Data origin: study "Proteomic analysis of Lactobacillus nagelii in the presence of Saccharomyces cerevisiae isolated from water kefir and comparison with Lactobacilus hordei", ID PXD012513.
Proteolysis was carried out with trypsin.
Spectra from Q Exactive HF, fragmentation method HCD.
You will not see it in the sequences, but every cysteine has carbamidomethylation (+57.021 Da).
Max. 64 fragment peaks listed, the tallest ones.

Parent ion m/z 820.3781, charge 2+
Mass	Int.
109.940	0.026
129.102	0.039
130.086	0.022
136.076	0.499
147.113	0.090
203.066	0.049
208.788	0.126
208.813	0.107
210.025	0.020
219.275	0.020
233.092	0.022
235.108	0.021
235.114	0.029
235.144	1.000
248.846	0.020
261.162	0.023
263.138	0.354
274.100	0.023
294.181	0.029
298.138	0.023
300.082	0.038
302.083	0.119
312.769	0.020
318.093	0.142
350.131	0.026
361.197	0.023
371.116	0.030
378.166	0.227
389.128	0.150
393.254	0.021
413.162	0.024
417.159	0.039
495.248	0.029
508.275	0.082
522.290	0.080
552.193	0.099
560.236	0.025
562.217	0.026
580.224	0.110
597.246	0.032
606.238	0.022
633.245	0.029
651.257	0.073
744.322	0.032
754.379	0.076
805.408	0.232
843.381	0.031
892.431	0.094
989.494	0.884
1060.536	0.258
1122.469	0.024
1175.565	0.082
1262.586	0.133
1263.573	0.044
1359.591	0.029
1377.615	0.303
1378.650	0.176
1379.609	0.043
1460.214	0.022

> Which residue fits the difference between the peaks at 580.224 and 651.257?
A difference of 71.033 is observed; it matches alanine (A), residue mass 71.037.

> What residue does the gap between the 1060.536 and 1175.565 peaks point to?
Gap: 115.029 | Match: aspartate (D) | Residue mass: 115.027

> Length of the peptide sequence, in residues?
Its length is 15 residues.

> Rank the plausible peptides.
  YVDSDAPSPAEDFVK (very strong)

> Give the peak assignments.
{"147.113": "y1 +K", "393.254": "y3 +FV", "508.275": "y4 +D", "805.408": "y7 +PAE", "892.431": "y8 +S", "989.494": "y9 +P", "495.248": "y9(2+)", "1060.536": "y10 +A", "1175.565": "y11 +D", "1262.586": "y12 +S", "1377.615": "y13 +D", "263.138": "b2 +YV", "378.166": "b3 +D", "580.224": "b5 +SD", "651.257": "b6 +A", "129.102": "y1-18", "130.086": "y1-17", "1359.591": "y13-18", "562.217": "b5-18", "633.245": "b6-18", "235.144": "a2", "203.066": "int(DS)", "274.100": "int(SDA)", "298.138": "int(PAE)", "300.082": "int(DSD-18)", "318.093": "int(DSD)", "389.128": "int(DSDA)", "417.159": "int(VDSD)", "560.236": "int(PAEDF)", "136.076": "imm. Y"}